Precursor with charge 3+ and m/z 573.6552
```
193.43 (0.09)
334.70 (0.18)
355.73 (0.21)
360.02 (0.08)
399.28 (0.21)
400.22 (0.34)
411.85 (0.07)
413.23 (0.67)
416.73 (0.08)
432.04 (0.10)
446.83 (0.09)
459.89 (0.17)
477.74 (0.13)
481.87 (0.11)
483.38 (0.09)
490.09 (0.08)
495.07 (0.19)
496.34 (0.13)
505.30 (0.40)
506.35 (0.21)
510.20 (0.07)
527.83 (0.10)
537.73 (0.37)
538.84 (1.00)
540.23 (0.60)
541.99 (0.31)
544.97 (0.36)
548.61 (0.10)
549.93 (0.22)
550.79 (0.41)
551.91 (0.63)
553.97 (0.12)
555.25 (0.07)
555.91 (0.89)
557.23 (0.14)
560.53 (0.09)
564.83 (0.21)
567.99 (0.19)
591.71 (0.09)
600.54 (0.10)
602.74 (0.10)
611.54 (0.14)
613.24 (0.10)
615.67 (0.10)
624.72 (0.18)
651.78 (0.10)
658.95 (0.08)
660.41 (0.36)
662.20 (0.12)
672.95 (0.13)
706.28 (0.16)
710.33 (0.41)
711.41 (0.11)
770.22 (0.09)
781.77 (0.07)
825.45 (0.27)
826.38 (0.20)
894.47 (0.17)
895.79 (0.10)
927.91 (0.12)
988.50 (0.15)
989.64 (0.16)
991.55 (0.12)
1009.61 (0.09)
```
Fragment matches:
355.73: y8^2+
399.28: y9^2+
400.22: y4
413.23: b6^2+
505.30: b8^2+
541.99: y6
544.97: b9-H2O^2+
553.97: b9^2+
567.99: p-H2O^3+
613.24: y7
624.72: b11^2+
660.41: b12^2+
710.33: y8
711.41: y8 isotope
825.45: b6
894.47: y10
991.55: b8-H2O
1009.61: b8
Putative IDs:
- [+229.1629]-RAPAAEPSPAAAPAGR (prob. 99%)
PTMs: a TMT 6/10/11-plex tag on the N-terminus; Elemental formula: C71[13C]4H124N23[15N]O22; Theoretical neutral mass: 1717.9427 Da; Mass error: +0.6 ppm; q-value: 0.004; Order taken from the database: R1-E6, P13-R16

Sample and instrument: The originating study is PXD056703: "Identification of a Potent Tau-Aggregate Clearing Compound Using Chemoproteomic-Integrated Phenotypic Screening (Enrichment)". Sampled organism(s): Homo sapiens. Experimental condition: strain: SH-SY5Y; material: cell lysate; extract: streptavidin enrichment of probe-labelled proteins. The digest was prepared with trypsin. Fragmentation by CID; spectra measured on Orbitrap Fusion Lumos. Expect fragment mass errors of up to 0.5 m/z.